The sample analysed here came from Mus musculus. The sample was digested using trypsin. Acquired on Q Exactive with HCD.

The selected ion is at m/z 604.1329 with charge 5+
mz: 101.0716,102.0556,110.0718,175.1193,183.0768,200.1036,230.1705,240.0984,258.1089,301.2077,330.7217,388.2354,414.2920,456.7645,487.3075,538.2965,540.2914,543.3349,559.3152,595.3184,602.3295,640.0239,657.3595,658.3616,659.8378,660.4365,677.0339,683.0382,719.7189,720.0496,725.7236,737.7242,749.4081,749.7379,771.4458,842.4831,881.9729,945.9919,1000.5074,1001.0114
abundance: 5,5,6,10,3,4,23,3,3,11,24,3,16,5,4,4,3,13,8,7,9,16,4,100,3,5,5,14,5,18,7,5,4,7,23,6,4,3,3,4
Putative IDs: {"[TMT6plex]-ALEDLAQELEK[TMT6plex]ENYHDQK[TMT6plex]R": "99%"}
PTMs: a TMT 6/10/11-plex tag on the N-terminus, a TMT 6/10/11-plex tag on K11 and a TMT 6/10/11-plex tag on K18
Formula: C123[13C]12H217N32[15N]3O42
Theoretical neutral mass: 3015.6234 Da
Mass error: +1.6 ppm
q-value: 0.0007
Order taken from the database: Q17-K18
Annotated peaks: 101.0716 (imm Q) | 102.0556 (imm E) | 110.0718 (imm H) | 175.1193 (y1) | 200.1036 (int AQ) | 230.1705 (intact tag) | 240.0984 (int QE-H2O) | 258.1089 (int QE) | 301.2077 (b1) | 330.7217 (y3++) | 388.2354 (y4++) | 414.2920 (b2) | 456.7645 (y5++) | 487.3075 (int EK[TMT6plex]) | 538.2965 (y6++) | 543.3349 (b3) | 559.3152 (y9+++) | 595.3184 (y7++) | 602.3295 (y10+++) | 640.0239 (y11+++) | 658.3616 (b4) | 659.8378 (y8++) | 660.4365 (y3) | 683.0382 (y12+++) | 725.7236 (y13+++) | 749.4081 (y14+++) | 749.7379 (y14+++ iso1) | 771.4458 (b5) | 842.4831 (b6)